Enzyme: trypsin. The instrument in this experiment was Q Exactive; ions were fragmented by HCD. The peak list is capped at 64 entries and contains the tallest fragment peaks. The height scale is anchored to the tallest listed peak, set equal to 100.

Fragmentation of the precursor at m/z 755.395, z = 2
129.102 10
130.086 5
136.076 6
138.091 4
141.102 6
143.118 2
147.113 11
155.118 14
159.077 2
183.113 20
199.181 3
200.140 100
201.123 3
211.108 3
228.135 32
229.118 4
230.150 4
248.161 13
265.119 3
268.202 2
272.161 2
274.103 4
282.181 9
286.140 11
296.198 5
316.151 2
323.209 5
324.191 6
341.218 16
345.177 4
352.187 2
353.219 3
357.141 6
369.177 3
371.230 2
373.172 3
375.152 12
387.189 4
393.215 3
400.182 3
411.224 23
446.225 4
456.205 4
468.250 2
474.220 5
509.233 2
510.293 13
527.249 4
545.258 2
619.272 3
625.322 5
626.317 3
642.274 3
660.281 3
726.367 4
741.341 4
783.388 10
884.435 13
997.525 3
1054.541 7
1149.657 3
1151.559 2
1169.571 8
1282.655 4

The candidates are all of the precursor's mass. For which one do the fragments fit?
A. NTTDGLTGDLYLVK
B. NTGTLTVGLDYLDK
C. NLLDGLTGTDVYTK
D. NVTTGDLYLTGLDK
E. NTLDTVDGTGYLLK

C = NLLDGLTGTDVYTK. b and y ions that find a matching peak: 1 for A, 1 for B, 14 for C, 1 for D and 2 for E.

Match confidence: very strong, 99%
Identified fragments: 129.102 -> y1-H2O, 130.086 -> y1-NH3, 136.076 -> imm(Y), 147.113 -> y1, 159.077 -> int TG, 200.140 -> a2, 201.123 -> int LD-CO, 211.108 -> b2-NH3, 228.135 -> b2, 229.118 -> int LD, 230.150 -> y2-H2O, 248.161 -> y2, 265.119 -> int YT, 272.161 -> int GLT, 274.103 -> int GTD, 286.140 -> int LDG, 316.151 -> int TDV, 323.209 -> b3-H2O, 324.191 -> b3-NH3, 341.218 -> b3, 373.172 -> int GTDV, 375.152 -> int TGTD, 387.189 -> int DGLT, 393.215 -> y3-H2O, 411.224 -> y3, 510.293 -> y4, 625.322 -> y5, 726.367 -> y6, 783.388 -> y7, 884.435 -> y8, 997.525 -> y9, 1054.541 -> y10, 1151.559 -> y11-H2O, 1169.571 -> y11, 1282.655 -> y12